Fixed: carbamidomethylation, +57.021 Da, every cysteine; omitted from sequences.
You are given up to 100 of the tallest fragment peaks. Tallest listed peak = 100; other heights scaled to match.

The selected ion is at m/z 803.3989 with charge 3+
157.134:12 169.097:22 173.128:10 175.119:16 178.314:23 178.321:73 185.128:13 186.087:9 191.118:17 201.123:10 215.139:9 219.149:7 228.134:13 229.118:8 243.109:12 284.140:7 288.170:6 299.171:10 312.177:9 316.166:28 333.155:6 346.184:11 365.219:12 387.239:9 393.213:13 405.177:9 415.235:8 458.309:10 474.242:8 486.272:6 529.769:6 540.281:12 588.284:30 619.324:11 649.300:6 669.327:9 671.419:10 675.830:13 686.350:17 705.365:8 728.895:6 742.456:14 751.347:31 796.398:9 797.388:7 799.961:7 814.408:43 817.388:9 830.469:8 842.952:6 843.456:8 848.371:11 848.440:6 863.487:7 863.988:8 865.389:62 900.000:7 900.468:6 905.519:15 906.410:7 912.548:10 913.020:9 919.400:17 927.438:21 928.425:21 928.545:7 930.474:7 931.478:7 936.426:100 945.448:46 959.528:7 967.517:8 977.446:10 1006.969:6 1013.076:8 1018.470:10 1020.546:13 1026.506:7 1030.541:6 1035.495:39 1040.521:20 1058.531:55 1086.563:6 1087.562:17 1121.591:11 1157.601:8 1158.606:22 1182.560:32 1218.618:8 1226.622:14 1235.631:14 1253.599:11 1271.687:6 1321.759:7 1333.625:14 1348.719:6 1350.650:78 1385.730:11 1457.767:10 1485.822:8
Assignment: QPAIFEQMLPAFVANYNQNGR (0.99)
Mods: none; Mass error: +0.2 ppm; Matched intensity: 59%; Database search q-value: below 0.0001; Neutral mass: 2407.175 Da; Order not fixed by the main ion series: Q1-E6, N19-G20
Assigned peaks:
int. AI-CO: 157.134
int. PA: 169.097
y1: 175.119
int. AI: 185.128
int. AN: 186.087
int. NQ: 243.109
int. PAF: 316.166
y3: 346.184
b4-NH3: 393.213
int. FEQ: 405.177
int. PAFV: 415.235
y4: 474.242
int. PAFVA: 486.272
b5-NH3: 540.281
y5: 588.284
b6-NH3: 669.327
y12^2+: 675.830
b6: 686.350
y6: 751.347
b7-H2O: 796.398
prec-H2O^3+: 797.388
b7: 814.408
y7-NH3: 848.371
y7: 865.389
y8-NH3: 919.400
b8-H2O: 927.438
b8-NH3: 928.425
y8: 936.426
b8: 945.448
y9-NH3: 1018.470
a9: 1030.541
y9: 1035.495
b9-H2O: 1040.521
b9: 1058.531
y10: 1182.560
b11: 1226.622
y11: 1253.599
y12-NH3: 1333.625
y12: 1350.650

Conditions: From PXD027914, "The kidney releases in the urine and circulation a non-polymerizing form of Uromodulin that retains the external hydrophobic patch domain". Recorded for this sample: organism: Homo sapiens; method: Orbitrap Fusion Lumos, trypsin digest, EThcD. Proteolysis: trypsin. Fragmented by HCD.